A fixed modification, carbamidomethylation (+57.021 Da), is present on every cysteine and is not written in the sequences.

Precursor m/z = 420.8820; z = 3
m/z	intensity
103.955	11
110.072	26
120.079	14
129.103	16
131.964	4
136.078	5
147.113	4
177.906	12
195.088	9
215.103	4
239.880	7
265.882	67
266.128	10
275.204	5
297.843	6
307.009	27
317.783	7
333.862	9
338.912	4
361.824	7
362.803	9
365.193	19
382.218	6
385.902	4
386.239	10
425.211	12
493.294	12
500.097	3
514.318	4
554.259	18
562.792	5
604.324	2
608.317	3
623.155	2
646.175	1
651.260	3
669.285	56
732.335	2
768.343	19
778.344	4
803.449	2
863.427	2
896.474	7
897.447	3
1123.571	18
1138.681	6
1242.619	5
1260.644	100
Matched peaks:
y3 +YSR 425.211
y4 +E 554.259
y5 +D 669.285
y6 +V 768.343
y10 1123.571
b2 +HG 195.088
b3 +A 266.128
b4 +V 365.193
b5 +K 493.294
prec 1260.644
imm. H 110.072
imm. Y 136.078
Matches:
#1 HGAVKVDEYSR [0.99]
Mods: none
Chemical formula: C54H85N17O18
Calculated mass: 1259.6258 Da
Bond coverage: 8 of 10
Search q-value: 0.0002
Protein's organism: Cucumis melo
Order not shown by the fragments: Y9-R11

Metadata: The sample originates from Cucumis melo var. momordica. Protease: trypsin. Acquisition instrument: TripleTOF 5600.